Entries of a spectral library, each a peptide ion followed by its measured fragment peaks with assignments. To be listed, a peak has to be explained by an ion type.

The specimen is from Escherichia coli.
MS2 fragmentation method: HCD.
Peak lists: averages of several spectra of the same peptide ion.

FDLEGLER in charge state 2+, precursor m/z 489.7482
<peaks>
84.045: 30 "E-H2O immonium"
86.097: 693 "L/I immonium"
88.040: 13 "D immonium"
102.055: 43 "E immonium"
112.087: 14 "R-NH3 immonium"
120.081: 999 "F immonium"
143.118: 52 "internal GL-CO"
158.092: 21 "y1-NH3"
171.113: 40 "internal GL"
175.119: 183 "y1"
201.123: 47 "internal DL-CO"
215.139: 64 "internal LE-CO"
229.118: 24 "internal DL"
235.108: 256 "a2"
243.134: 56 "internal LE"
263.103: 312 "b2"
287.135: 27 "y2-NH3"
304.161: 31 "y2"
376.186: 32 "b3"
417.247: 25 "y3"
457.241: 18 "y4-NH3"
474.267: 412 "y4"
585.299: 46 "y5-H2O"
603.310: 329 "y5"
699.368: 10 "y6-NH3"
716.393: 386 "y6"
813.408: 19 "y7-H2O"
831.420: 241 "y7"
</peaks>
Certainty: 99%

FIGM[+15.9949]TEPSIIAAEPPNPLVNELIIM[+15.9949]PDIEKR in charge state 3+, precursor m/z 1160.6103
<peaks>
120.081: 123 "F immonium"
175.119: 131 "y1"
233.165: 170 "a2"
261.160: 40 "b2"
298.176: 189 "internal PSI"
303.216: 78 "y2"
318.183: 85 "b3"
465.217: 117 "b4"
545.338: 95 "y4"
548.250: 90 "b5-H2O"
618.362: 97 "internal PPNPLV"
631.313: 110 "b6-CH4SO"
677.292: 174 "b6-H2O"
695.300: 155 "b6"
757.419: 311 "y6"
898.503: 59 "y15++"
904.461: 202 "y7"
974.489: 124 "b9-H2O"
1017.535: 216 "y8"
1020.574: 250 "y18-CH4SO++"
1044.072: 162 "y18-NH3++"
1052.575: 999 "y18++"
1105.562: 53 "b10"
1130.620: 80 "y9"
1143.621: 130 "y20-H2O++"
1152.598: 157 "y20++"
1188.144: 99 "y21++"
1188.631: 165 "y21++ 13C"
1244.680: 139 "y22++"
1376.679: 68 "b13"
1393.274: 275 "y25++"
1393.753: 388 "y25++ 13C"
</peaks>
Certainty: 99%

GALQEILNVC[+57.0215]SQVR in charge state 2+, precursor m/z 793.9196
<peaks>
129.066: 59 "b2"
157.133: 63 "internal AL-CO"
158.092: 37 "y1-NH3"
175.119: 380 "y1"
185.128: 78 "internal AL"
199.180: 51 "internal IL-CO"
214.155: 70 "a3"
215.139: 130 "internal EI-CO"
225.123: 51 "internal EI-H2O"
227.176: 35 "internal IL"
230.114: 56 "internal QE-CO"
240.098: 65 "internal QE-H2O"
242.150: 655 "b3"
243.133: 67 "internal EI"
258.108: 269 "internal QE"
274.187: 93 "y2"
313.187: 35 "internal ALQ"
341.219: 38 "internal ILN"
353.182: 133 "b4-NH3"
370.209: 91 "b4"
402.247: 54 "y3"
471.258: 47 "a5"
481.241: 59 "b5-H2O"
482.224: 135 "b5-NH3"
489.279: 176 "y4"
499.251: 206 "b5"
584.342: 63 "a6"
595.310: 52 "b6-NH3"
612.336: 114 "b6"
649.309: 521 "y5"
664.343: 103 "y11-H2O++"
748.377: 311 "y6"
845.397: 60 "y7-NH3"
862.420: 803 "y7"
958.480: 54 "y8-NH3"
975.504: 999 "y8"
1088.589: 520 "y9"
1199.620: 44 "y10-H2O"
1217.631: 498 "y10"
1328.667: 63 "y11-NH3"
1345.689: 122 "y11"
</peaks>
Certainty: 99%

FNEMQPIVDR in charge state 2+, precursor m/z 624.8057
<peaks>
101.072: 116 "Q immonium"
102.055: 63 "E immonium"
104.053: 73 "M immonium"
120.081: 861 "F immonium"
158.093: 36 "y1-NH3"
175.119: 412 "y1"
183.149: 73 "internal PI-CO"
211.144: 77 "internal PI"
216.098: 39 "internal NE-CO"
226.083: 41 "internal NE-H2O"
226.119: 33 "internal QP"
234.124: 71 "a2"
244.093: 130 "internal NE"
245.093: 167 "b2-NH3"
260.107: 50 "internal MQ"
262.119: 436 "b2"
273.119: 29 "y2-NH3"
290.146: 88 "y2"
310.212: 24 "internal PIV"
355.203: 25 "y6-H2O++"
363.169: 35 "a3"
372.188: 30 "y3-NH3"
373.150: 18 "b3-H2O"
374.135: 163 "b3-NH3"
389.215: 82 "y3"
391.162: 326 "b3"
425.239: 20 "internal PIVD"
502.299: 35 "y4"
505.176: 29 "b4-NH3"
522.203: 41 "b4"
582.325: 49 "y5-NH3"
599.352: 999 "y5"
709.401: 57 "y6-H2O"
710.386: 145 "y6-NH3"
727.411: 268 "y6"
858.451: 316 "y7"
969.483: 39 "y8-H2O"
987.494: 283 "y8"
1101.536: 56 "y9"
</peaks>
Certainty: 99%

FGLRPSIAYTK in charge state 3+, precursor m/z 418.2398
<peaks>
101.108: 12 "K immonium"
112.087: 17 "R-NH3 immonium"
120.081: 999 "F immonium"
129.102: 272 "y1-H2O"
130.086: 105 "y1-NH3"
136.076: 188 "Y immonium"
143.118: 43 "internal GL-CO"
147.113: 166 "y1"
157.134: 22 "internal IA-CO"
171.113: 22 "internal GL"
173.129: 14 "internal SI-CO"
177.102: 35 "a2"
183.113: 15 "internal SI-H2O"
185.129: 11 "internal IA"
201.124: 59 "internal SI"
205.097: 23 "b2"
207.113: 12 "internal AY-CO"
230.150: 32 "y2-H2O"
235.108: 13 "internal AY"
248.161: 106 "y2"
327.214: 22 "internal GLR"
411.224: 30 "y3"
482.261: 30 "y4"
524.811: 29 "y9++"
544.319: 14 "y10-H2O++"
553.322: 146 "y10++"
658.368: 21 "b6"
779.435: 14 "y7"
842.493: 12 "b8"
</peaks>
Certainty: 99%

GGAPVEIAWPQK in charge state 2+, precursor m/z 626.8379
<peaks>
87.056: 71 "a2"
101.071: 129 "Q immonium"
102.055: 97 "E immonium"
115.050: 39 "b2"
129.102: 339 "y1-H2O"
130.086: 140 "y1-NH3"
147.113: 270 "y1"
158.092: 32 "a3"
159.092: 233 "W immonium"
186.087: 98 "b3"
257.160: 30 "y2-H2O"
258.145: 66 "y2-NH3"
268.165: 68 "internal APV"
275.171: 63 "y2"
283.140: 79 "b4"
314.171: 53 "internal EIA"
326.171: 317 "internal PVE"
354.213: 93 "y3-H2O"
372.224: 999 "y3"
382.208: 45 "b5"
397.208: 44 "internal APVE"
439.255: 88 "internal PVEI"
534.299: 122 "y9++"
558.303: 227 "y4"
629.341: 176 "y5"
742.425: 170 "y6"
871.467: 390 "y7"
970.536: 144 "y8"
1067.587: 87 "y9"
</peaks>
Certainty: 99%